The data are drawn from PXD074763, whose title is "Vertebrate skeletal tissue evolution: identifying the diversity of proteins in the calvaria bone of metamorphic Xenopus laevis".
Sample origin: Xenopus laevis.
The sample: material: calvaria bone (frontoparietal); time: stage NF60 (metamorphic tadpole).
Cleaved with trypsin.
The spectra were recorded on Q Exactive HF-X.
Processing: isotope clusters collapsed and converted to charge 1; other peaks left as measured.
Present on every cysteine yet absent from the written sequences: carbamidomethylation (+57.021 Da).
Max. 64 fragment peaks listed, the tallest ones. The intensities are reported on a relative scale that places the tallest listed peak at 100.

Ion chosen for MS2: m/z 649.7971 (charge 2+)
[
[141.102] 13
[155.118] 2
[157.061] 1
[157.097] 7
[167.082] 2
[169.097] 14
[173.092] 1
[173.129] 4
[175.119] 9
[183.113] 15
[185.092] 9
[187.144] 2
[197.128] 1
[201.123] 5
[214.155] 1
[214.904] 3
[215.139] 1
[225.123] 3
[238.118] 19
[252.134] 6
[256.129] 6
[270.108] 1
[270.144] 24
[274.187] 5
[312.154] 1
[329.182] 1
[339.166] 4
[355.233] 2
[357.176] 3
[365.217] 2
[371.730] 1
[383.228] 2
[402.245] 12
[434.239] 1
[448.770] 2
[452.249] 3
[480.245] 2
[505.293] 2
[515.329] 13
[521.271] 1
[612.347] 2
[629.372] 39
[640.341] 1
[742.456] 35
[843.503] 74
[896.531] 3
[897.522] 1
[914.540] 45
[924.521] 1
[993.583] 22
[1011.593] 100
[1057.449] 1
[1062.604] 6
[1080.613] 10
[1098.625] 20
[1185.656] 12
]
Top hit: QIESMEFQMR
Posterior probability: 55%
Observed mass: 1297.580 Da
Peak identities:
y1: 175.119
b2-NH3: 225.123
y8: 1057.449
a2: 214.155